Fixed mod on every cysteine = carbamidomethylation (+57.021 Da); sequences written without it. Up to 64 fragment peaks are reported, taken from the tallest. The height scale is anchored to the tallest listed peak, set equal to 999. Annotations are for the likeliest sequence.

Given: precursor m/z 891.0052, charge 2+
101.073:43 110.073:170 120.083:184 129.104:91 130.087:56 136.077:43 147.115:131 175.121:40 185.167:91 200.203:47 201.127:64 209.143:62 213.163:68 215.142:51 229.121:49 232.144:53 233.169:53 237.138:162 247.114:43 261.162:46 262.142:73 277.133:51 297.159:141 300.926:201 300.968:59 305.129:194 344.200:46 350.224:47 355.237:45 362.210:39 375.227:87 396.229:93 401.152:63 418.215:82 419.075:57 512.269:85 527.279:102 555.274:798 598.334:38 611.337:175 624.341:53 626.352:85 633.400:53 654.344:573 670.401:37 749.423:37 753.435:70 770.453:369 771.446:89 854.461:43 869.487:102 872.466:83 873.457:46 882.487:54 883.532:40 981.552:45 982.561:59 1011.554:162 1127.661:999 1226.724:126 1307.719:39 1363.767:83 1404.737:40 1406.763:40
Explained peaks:
147.115  y1
262.142  y2
375.227  y3
770.453  y7
883.532  y8
1127.661  y10
1226.724  y11
1363.767  y12
305.129  b3
418.215  b4
555.274  b5
654.344  b6
1011.554  b9
1307.719  b12
1406.763  b13
129.104  y1-H2O
130.087  y1-NH3
753.435  y7-NH3
277.133  a3
527.279  a5
626.352  a6
882.487  precursor-NH3++
185.167  int. VL-CO
201.127  int. LD-CO
209.143  int. HV-CO
213.163  int. VL
229.121  int. LD
233.169  int. FI-CO
237.138  int. HV
261.162  int. FI
297.159  int. PAQ
344.200  int. VPF
350.224  int. IHV
396.229  int. PAQV
624.341  int. PAQVLD
101.073  immonium Q
110.073  immonium H
120.083  immonium F
Assignment: (carb)-GGFIHVPFIPAQVLDK
Certainty: probable, 85%
Alternatives: anything else (unlikely, 15%)
Chemical formula: C85H129N21O21 | Mass error: +16.1 ppm | Explained intensity: 77% | Bond coverage: 10 of 15 | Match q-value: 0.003 | Protein: Pyrrolidone-carboxylate peptidase (pcp, A0AAW9JSJ0) | Organism: Carnobacterium maltaromaticum | Precursor neutral mass: 1779.996 Da | Order not fixed by the main ion series: G1-F3, P7-F8, P10-Q12

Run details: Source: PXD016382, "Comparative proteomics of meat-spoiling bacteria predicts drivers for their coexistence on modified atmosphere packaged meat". Protease for the digest: trypsin. Fragmentation was carried out by HCD, with Q Exactive HF-X as the instrument.